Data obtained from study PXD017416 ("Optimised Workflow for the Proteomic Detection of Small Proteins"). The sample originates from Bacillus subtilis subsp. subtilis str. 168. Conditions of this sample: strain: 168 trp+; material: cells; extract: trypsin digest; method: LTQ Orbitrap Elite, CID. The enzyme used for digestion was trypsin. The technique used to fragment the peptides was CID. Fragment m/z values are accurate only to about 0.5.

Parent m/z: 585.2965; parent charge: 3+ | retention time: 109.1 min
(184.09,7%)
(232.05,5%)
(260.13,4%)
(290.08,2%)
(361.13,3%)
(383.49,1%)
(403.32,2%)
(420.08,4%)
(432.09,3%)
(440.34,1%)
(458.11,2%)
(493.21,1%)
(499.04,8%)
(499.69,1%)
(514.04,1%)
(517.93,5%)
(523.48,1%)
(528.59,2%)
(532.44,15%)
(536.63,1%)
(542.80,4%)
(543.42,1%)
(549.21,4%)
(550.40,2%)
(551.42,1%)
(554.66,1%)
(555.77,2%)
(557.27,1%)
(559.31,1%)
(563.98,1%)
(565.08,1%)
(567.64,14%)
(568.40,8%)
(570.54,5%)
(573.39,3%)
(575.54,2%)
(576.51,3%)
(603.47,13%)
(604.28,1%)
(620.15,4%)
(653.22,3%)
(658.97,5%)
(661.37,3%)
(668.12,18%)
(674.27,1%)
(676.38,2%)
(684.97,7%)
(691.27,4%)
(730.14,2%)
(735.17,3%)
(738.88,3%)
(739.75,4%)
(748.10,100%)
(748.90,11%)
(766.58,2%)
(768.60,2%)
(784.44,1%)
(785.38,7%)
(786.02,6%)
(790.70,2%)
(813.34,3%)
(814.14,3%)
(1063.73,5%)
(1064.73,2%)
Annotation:
653.22 → y(5)
1063.73 → y(9)
532.44 → y(9)^2
567.64 → y(10)^2
603.47 → y(11)^2
668.12 → y(12)^2
748.10 → y(13)^2
813.34 → y(14)^2
260.13 → b(2)
420.08 → b(3)
549.21 → b(4)
620.15 → b(5)
691.27 → b(6)
232.05 → a(2)
1064.73 → y(9) isotope
Sequence: (cam)-AMC(cam)EAAPSIIHLLDR
Assignment confidence: 0.80
Neutral mass: 1752.868 Da